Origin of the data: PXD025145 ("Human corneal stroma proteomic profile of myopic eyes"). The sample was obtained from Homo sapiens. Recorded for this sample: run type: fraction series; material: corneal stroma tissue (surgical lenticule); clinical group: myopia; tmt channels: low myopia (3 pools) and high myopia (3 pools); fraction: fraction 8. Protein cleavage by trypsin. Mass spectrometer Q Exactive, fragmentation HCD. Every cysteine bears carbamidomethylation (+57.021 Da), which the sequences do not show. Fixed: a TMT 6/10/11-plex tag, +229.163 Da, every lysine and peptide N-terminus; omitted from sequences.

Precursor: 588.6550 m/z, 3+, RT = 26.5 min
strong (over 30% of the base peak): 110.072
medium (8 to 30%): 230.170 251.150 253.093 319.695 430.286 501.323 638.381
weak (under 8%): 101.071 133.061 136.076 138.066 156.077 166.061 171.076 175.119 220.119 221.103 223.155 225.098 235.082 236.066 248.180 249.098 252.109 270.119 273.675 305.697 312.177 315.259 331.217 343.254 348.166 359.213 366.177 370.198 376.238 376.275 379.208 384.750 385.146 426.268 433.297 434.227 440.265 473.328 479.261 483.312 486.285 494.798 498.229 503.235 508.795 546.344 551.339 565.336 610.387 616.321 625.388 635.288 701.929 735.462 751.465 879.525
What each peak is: {"133.061": "y1 +N", "270.119": "y2 +H", "385.146": "y3 +D", "498.229": "y4 +L", "635.288": "y5 +H", "343.254": "b1 +I", "430.286": "b2 +S", "501.323": "b3 +A", "638.381": "b4 +H", "319.695": "b4^2", "751.465": "b5 +L", "376.238": "b5^2", "879.525": "b6 +Q", "440.265": "b6^2", "508.795": "b7^2 +H", "565.336": "b8^2 +L", "252.109": "y2-18", "253.093": "y2-17", "366.177": "y6-17^2", "483.312": "b3-18", "315.259": "a1", "473.328": "a3", "610.387": "a4", "223.155": "int HL-28", "251.150": "int HL", "379.208": "int HLQ", "479.261": "int LHLD", "503.235": "int HLDH", "101.071": "Imm-Q", "110.072": "Imm-H", "230.170": "tag ion"}
Candidate: ISAHLQHLHLDHN [99%]
Mods: only the fixed ones
Molecular formula: C75[13C]4H123N24[15N]O21
Calculated monoisotopic mass: 1762.9430 Da
Error: +0.1 ppm
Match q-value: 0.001
Protein's organism: Homo sapiens
Specificity: one end was not made by the enzyme
Residues the ladder does not order: none